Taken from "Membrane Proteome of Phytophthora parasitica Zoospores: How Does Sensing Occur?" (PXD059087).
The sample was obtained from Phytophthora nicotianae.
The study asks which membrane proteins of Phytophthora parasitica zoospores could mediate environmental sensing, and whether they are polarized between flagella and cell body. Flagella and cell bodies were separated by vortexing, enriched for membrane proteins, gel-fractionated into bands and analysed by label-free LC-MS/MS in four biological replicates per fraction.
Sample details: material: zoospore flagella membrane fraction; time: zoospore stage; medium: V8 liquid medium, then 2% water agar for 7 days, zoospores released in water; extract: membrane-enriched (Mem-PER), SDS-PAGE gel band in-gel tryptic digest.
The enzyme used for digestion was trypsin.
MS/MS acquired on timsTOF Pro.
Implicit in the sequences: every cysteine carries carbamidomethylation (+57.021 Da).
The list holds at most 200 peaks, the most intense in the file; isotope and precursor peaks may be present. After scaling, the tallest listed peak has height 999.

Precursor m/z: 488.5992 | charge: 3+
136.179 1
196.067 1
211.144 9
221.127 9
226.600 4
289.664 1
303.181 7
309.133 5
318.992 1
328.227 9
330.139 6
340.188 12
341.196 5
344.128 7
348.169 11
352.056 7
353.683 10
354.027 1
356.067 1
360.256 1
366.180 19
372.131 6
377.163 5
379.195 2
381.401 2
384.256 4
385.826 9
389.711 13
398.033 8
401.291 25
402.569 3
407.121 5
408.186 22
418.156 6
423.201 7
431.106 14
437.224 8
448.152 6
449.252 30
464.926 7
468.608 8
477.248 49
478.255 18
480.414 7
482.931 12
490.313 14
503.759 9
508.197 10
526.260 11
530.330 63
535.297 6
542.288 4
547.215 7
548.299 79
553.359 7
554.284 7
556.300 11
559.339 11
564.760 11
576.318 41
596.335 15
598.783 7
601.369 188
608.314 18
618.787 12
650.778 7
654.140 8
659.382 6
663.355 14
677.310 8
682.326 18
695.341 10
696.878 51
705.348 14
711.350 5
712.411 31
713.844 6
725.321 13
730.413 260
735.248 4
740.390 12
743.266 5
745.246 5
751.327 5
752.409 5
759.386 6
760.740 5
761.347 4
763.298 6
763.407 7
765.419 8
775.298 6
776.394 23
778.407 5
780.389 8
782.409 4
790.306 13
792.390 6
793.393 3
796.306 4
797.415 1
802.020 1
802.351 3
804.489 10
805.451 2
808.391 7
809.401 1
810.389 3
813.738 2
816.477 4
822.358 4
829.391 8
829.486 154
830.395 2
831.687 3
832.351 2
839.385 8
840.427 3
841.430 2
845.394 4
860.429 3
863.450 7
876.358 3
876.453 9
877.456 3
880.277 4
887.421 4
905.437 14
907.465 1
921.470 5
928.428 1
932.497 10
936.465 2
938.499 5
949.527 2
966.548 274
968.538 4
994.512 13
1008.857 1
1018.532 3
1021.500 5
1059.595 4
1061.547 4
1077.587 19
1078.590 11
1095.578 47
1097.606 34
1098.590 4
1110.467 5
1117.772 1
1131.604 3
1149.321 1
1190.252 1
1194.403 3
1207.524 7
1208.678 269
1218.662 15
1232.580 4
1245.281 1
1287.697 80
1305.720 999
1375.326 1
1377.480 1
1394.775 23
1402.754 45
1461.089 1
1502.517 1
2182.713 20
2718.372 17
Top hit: ASPLEHVEAEILR
Estimated confidence: 99%
Could also be: none found
Elemental formula: C64H106N18O21
Calculated monoisotopic mass: 1462.7780 Da
Precursor mass error: -1.5 ppm
Neutral mass: 1462.776 Da
Termini: one end was not made by the enzyme
Order not fixed by the main ion series: I11-R13
Fragment assignments: y3 at 401.291, y4 at 530.330, y5 at 601.369, y6 at 730.413, y7 at 829.486, y8 at 966.548, y9 at 1095.578, y9^2 at 548.299, y10 at 1208.678, y11 at 1305.720, y12^2 at 696.878, y12^3 at 464.926, y3-17 at 384.256, y6-18 at 712.411, y8-17 at 949.527, y9-18 at 1077.587, y10-17^2 at 596.335, y11-18 at 1287.697, precursor-17^3 at 482.931, internal PL at 211.144, internal PLE at 340.188, internal EHV-18 at 348.169, internal EHV at 366.180, internal PLEH at 477.248, internal PLEHV at 576.318, internal PLEH 13C at 478.255, y9-18 13C at 1078.590